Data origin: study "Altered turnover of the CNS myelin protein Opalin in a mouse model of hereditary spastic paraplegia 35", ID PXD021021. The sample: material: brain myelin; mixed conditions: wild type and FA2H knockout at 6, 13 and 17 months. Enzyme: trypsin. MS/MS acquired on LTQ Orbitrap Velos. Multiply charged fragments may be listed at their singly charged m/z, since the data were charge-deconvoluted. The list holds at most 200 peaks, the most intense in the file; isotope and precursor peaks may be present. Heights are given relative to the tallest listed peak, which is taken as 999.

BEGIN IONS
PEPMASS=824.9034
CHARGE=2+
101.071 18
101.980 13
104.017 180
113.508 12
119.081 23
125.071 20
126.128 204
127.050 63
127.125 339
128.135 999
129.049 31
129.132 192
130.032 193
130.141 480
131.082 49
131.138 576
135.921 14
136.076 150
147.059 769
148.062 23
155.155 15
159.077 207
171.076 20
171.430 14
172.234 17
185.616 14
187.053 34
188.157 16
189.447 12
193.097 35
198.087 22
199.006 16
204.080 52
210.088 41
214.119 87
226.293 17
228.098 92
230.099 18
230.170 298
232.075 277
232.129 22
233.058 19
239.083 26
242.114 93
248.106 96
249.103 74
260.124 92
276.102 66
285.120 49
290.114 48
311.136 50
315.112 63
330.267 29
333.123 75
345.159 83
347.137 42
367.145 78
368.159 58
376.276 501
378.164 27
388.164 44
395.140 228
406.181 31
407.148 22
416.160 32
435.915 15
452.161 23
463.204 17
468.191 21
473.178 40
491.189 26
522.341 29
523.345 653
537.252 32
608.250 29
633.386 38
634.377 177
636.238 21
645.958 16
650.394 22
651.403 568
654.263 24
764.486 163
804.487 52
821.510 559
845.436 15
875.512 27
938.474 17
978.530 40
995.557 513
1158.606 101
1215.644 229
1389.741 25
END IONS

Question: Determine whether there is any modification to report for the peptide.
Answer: Yes. To report: propionamide on C4, propionamide on C7 and a TMT 6/10/11-plex tag on K12.

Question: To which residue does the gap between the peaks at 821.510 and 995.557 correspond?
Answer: The difference is 174.047, which corresponds to cysteine (C) with propionamide, residue mass 174.046.

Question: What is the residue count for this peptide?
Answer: Length: 12 residues.

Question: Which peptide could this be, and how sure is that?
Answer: TGTC(+71.04)GYC(+71.04)GLQFK(+229.16)
Estimated probability: 0.99
Competing matches: nothing close

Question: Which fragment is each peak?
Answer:
376.276: y1
523.345: y2
651.403: y3
764.486: y4
821.510: y5
995.557: y6
1215.644: y8
159.077: b2
260.124: b3
491.189: b5
654.263: b6
634.377: y3-NH3
804.487: y5-NH3
978.530: y6-NH3
242.114: b3-H2O
416.160: b4-H2O
473.178: b5-H2O
232.129: a3
204.080: int. C(+71.04)G-CO
232.075: int. C(+71.04)G
248.106: int. TC(+71.04)-CO
276.102: int. TC(+71.04)
315.112: int. GTC(+71.04)-H2O
333.123: int. GTC(+71.04)
345.159: int. C(+71.04)GL
395.140: int. C(+71.04)GY
452.161: int. GYC(+71.04)G
101.071: immonium Q
136.076: immonium Y
230.170: whole tag
126.128: reporter ion
127.125: reporter ion
128.135: reporter ion
129.132: reporter ion
130.141: reporter ion
131.138: reporter ion

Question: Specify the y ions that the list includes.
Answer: y1, y2, y3, y4, y5, y6 and y8.

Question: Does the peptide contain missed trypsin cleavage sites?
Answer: None were missed.